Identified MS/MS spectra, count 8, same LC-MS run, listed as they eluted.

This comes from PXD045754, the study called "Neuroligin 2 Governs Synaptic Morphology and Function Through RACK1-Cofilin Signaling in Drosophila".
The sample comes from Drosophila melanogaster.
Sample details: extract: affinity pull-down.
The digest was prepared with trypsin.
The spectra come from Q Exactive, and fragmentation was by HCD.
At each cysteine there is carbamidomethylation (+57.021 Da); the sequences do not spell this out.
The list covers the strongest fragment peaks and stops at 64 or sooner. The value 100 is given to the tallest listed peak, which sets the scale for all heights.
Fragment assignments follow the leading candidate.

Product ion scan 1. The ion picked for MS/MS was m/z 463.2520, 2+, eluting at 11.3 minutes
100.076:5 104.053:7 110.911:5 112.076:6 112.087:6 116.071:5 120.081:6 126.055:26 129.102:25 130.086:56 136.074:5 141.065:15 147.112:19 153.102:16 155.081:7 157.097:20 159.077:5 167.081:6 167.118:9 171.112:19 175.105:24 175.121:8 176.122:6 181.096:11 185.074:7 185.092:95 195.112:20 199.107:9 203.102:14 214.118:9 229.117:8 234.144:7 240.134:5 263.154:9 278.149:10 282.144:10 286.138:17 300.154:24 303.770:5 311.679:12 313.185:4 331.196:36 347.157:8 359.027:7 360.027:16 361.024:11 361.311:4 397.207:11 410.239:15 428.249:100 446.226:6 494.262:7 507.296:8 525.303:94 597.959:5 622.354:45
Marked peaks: 428.249: y4; 185.092: b2-H2O; 525.303: y5; 130.086: y1-NH3; 622.354: y6; 331.196: y3; 129.102: y1-H2O; 300.154: TTP internal; 175.105: a2; 195.112: PP internal; 171.112: TP-CO internal; 147.112: y1; 286.138: b3-H2O; 410.239: y4-H2O; 203.102: b2; 311.679: y6++; 181.096: TP-H2O internal; 397.207: TTPP internal; 282.144: PPS internal; 199.107: TP internal; 263.154: y5++; 167.118: PP-CO internal; 507.296: y5-H2O; 234.144: y2; 313.185: y3-H2O
Ranked matches: {"TTTPPPPSK": "very high, 99%"}
Precursor mass error: -2.4 ppm | Organism: Drosophila melanogaster | Neutral mass: 924.489 Da

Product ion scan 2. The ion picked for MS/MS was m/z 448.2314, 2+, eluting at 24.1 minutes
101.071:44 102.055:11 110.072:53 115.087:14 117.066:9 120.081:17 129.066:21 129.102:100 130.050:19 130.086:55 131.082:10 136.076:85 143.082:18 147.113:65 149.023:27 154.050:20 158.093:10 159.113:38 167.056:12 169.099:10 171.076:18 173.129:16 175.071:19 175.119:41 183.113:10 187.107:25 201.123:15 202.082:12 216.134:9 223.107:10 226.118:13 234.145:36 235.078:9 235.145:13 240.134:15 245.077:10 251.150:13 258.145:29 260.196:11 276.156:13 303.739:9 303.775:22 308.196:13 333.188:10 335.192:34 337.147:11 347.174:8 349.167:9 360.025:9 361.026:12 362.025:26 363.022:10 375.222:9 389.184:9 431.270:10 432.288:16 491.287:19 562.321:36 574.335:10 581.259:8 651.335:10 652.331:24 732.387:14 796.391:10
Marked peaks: 129.102: y1-H2O; 147.113: y1; 130.086: y1-NH3; 159.113: a2; 562.321: y6; 234.145: y2; 335.192: y3; 258.145: GVT internal; 187.107: b2; 491.287: y5; 240.134: GVT-H2O internal; 732.387: y8-CH4SO; 796.391: y8; 169.099: b2-H2O; 216.134: y2-H2O
Ranked matches: {"VSM(ox)AGVTSK": "very high, 99%"}
Precursor mass error: +0.2 ppm | Neutral mass: 894.448 Da

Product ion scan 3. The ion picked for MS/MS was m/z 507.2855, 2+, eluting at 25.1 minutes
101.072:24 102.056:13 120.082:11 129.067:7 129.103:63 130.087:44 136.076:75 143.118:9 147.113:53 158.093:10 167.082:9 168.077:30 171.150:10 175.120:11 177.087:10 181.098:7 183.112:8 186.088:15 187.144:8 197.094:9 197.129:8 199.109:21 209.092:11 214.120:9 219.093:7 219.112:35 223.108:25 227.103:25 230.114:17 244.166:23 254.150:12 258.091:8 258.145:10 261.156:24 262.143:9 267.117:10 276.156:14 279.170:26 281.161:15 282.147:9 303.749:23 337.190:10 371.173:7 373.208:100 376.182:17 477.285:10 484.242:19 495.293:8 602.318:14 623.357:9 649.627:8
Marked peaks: 373.208: y3; 129.103: y1-H2O; 147.113: y1; 130.087: y1-NH3; 168.077: b2-H2O; 101.072: a1; 484.242: y4-NH3; 281.161: b3-H2O; 186.088: b2; 602.318: y5; 276.156: y2; 102.056: imm E; 258.145: y2-H2O; 158.093: a2; 623.357: b6-H2O; 282.147: b3-NH3; 495.293: b5-H2O
Ranked matches: {"QGIITQPEK": "very high, 98%"}
Precursor mass error: +1.1 ppm | Organism: Drosophila melanogaster | Neutral mass: 1012.556 Da

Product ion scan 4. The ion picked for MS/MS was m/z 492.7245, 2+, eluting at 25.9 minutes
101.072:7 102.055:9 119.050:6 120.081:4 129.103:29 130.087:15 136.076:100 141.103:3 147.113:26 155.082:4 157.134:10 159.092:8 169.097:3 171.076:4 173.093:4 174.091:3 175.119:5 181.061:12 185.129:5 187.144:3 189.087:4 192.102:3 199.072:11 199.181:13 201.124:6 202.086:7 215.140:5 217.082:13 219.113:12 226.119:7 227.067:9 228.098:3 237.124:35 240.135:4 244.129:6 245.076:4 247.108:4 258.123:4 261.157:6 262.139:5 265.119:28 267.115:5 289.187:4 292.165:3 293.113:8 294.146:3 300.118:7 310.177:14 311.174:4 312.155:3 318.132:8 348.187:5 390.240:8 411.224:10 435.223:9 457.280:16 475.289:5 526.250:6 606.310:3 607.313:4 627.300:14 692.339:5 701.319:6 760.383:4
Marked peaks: 136.076: imm Y; 129.103: y1-H2O; 265.119: a2; 147.113: y1; 130.087: y1-NH3; 435.223: y4; 102.055: imm E; 293.113: b2; 159.092: imm W; 244.129: y2-NH3; 261.157: y2; 348.187: y3; 692.339: y6
Ranked matches: {"YEAWSSNK": "very high, 99%"}
Precursor mass error: -0.4 ppm | Neutral mass: 983.434 Da

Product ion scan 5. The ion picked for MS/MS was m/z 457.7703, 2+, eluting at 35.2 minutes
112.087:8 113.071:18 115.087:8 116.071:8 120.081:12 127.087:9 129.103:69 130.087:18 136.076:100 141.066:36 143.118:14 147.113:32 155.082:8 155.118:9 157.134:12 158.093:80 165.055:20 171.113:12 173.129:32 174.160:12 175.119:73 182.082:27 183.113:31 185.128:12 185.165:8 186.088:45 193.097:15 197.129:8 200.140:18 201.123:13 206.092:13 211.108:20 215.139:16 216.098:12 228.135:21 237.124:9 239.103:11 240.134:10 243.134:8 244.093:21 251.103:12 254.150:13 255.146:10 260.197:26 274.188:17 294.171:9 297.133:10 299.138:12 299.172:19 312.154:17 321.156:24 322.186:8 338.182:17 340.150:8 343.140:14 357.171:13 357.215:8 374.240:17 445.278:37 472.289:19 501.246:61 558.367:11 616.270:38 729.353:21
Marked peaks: 129.103: y1-H2O; 445.278: y4; 147.113: y1; 260.197: y2; 228.135: b2; 211.108: b2-NH3; 200.140: a2; 130.087: y1-NH3; 374.240: y3; 558.367: y5; 340.150: b3-NH3; 357.215: y3-NH3
Ranked matches: {"LNEIANLK": "very high, 99%"}
Precursor mass error: +3.0 ppm | Organism: Drosophila melanogaster | Neutral mass: 913.526 Da

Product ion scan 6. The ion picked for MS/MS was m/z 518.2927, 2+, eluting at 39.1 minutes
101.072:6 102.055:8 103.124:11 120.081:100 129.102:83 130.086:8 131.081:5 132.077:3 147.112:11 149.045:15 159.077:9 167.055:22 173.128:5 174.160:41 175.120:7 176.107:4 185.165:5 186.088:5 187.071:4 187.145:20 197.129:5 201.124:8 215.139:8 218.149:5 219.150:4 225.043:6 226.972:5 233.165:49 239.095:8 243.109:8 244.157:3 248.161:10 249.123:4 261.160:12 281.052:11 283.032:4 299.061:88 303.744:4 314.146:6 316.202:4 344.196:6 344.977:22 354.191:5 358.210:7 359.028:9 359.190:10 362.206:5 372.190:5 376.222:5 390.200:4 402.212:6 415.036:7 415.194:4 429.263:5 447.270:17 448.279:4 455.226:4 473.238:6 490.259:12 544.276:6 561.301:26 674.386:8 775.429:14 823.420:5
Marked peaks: 120.081: imm F; 129.102: y1-H2O; 233.165: a2; 561.301: y5; 775.429: y7; 261.160: b2; 490.259: y4; 147.112: y1; 248.161: y2; 359.190: y3-NH3; 674.386: y6; 130.086: y1-NH3; 358.210: y3-H2O; 314.146: ANQ internal; 473.238: y4-NH3; 544.276: y5-NH3; 344.196: b3-H2O; 101.072: imm Q; 376.222: y3; 362.206: b3; 415.194: ANQT internal
Ranked matches: {"LFTIANQTK": "very high, 99%"}
Precursor mass error: -5.0 ppm | Neutral mass: 1034.571 Da

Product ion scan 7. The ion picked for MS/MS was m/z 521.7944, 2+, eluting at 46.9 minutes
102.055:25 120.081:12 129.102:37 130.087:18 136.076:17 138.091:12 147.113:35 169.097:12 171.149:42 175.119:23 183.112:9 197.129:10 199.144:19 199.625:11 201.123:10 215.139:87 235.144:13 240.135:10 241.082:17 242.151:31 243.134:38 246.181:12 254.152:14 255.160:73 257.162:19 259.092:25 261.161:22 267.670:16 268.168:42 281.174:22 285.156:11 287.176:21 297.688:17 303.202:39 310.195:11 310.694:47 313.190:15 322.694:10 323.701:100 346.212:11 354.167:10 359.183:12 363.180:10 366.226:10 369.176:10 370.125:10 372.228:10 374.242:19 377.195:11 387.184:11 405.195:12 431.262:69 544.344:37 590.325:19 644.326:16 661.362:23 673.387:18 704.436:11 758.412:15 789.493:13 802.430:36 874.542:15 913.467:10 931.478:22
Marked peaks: 171.149: a2; 129.102: y1-H2O; 147.113: y1; 102.055: imm E; 199.144: b2; 130.087: y1-NH3; 644.326: y6; 405.195: y3; 387.184: y3-H2O
Ranked matches: {"VVLSPAAEEK": "high, 90%"}
Precursor mass error: +3.5 ppm | Neutral mass: 1041.574 Da
Probable second peptide in the scan: IEEEIGAGVK (2+, m/z 522.78): 243.134: b2; 246.181: y2; 303.202: y3; 374.242: y4; 431.262: y5; 544.344: y6; 673.387: y7; 802.430: y8; 931.478: y9

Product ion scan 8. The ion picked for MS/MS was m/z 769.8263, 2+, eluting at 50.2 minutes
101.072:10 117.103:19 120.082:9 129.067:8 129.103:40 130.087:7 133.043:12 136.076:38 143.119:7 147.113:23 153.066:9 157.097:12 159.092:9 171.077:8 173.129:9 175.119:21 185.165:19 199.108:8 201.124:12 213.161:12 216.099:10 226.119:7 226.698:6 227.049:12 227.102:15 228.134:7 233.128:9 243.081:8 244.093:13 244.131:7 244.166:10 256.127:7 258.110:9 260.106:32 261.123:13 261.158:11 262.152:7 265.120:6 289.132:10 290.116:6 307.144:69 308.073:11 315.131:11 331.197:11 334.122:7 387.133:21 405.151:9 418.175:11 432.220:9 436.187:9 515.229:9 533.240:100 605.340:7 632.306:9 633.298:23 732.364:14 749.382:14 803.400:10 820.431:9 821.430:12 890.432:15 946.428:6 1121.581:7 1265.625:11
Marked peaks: 533.240: y4; 307.144: y2; 129.103: y1-H2O; 260.106: b2; 147.113: y1; 387.133: PEC internal; 133.043: imm C(cam); 418.175: y3-H2O; 315.131: ADQ internal; 289.132: y2-H2O; 101.072: imm Q; 632.306: y5; 159.092: imm W; 515.229: y4-H2O; 436.187: y3; 130.087: y1-NH3; 290.116: y2-NH3; 946.428: y8
Ranked matches: {"VCM(ox)WADQVPECK": "high, 95%"}
Precursor mass error: +1.1 ppm | Organism: Drosophila melanogaster | Neutral mass: 1537.638 Da